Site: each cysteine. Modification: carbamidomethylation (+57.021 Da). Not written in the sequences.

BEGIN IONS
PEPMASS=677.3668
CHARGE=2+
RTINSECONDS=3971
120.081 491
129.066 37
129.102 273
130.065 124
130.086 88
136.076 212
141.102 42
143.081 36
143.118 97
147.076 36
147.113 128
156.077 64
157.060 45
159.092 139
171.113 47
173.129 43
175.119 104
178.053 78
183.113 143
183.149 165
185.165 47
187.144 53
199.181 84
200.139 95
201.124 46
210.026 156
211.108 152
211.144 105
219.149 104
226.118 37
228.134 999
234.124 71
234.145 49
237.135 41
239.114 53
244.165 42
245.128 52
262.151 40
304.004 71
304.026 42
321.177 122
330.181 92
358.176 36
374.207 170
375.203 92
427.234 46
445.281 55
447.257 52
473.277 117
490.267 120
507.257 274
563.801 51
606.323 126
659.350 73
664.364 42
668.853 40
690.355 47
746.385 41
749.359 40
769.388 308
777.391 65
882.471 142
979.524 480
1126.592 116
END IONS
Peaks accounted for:
Imm-F 120.08
y1-H2O 129.10
y1-NH3 130.09
Imm-Y 136.08
y1 147.11
Imm-W 159.09
PI-CO internal 183.15
a2 200.14
b2-NH3 211.11
PI internal 211.14
b2 228.13
y2 234.15
FP internal 245.13
y3 321.18
b3-NH3 358.18
PIY internal 374.21
b3 375.20
PIYV internal 473.28
y8++ 490.27
y4 507.26
y9++ 563.80
y5 606.32
prec-NH3++ 668.85
PIYVWS internal 746.39
y6 769.39
y7 882.47
y8 979.52
y9 1126.59
Best candidate: INFPIYVWSSK
Reliability: confident
Alternative assignments: none
Molecular formula: C67H96N14O16
Calculated mass: 1352.7129 Da
Precursor mass error: +4.6 ppm
Share of listed intensity explained: 69%
Bonds covered: 9 of 10
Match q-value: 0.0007
Precursor neutral mass: 1352.719 Da
Cleavage: one end was not made by the enzyme
Order not shown by the fragments: I1-N2

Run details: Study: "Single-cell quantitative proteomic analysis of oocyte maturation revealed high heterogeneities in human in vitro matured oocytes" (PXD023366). The sample under study is from Homo sapiens. Sample conditions: material: oocyte (single cell); time: germinal vesicle stage; treatment: none (immature). Protease for the digest: trypsin. Tandem mass spectra were obtained on Q Exactive HF by means of HCD fragmentation.